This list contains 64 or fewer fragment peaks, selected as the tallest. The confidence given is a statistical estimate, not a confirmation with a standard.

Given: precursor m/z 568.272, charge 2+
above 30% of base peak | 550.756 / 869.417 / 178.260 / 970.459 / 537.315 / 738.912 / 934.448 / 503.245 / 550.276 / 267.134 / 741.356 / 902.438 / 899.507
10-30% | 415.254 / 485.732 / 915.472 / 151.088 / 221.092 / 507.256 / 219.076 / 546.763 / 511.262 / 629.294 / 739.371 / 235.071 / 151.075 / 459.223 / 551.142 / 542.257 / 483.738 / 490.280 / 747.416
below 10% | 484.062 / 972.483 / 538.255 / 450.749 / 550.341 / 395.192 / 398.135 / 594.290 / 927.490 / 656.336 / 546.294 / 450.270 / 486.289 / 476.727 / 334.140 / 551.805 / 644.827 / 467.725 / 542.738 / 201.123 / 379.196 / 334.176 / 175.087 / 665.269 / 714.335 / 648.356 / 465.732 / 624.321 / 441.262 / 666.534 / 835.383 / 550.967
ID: KSYQSFQTF
Conf.: 0.99
Could also be: n/a
Modifications: none
Chemical formula: C53H74N12O16
Calculated mass: 1134.5346 Da
Matched intensity: 25%
Organism: Homo sapiens
Neutral mass: 1134.529 Da
Interpreted peaks: 267.134 (y2), 379.196 (b3), 395.192 (y3), 476.727 (b8-H2O++), 485.732 (b8++), 507.256 (b4), 542.257 (y4), 594.290 (b5), 629.294 (y5), 741.356 (b6), 869.417 (b7), 970.459 (b8)

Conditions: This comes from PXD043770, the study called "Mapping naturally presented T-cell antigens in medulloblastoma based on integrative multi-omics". Source organism: Homo sapiens. Recorded for this sample: material: brain tumor tissue; clinical group: medulloblastoma; extract: HLA class I immunoprecipitation (W6/32). No enzymatic digestion preceded the measurement of these peptides. MS instrument: Orbitrap Fusion Lumos | fragmentation: CID.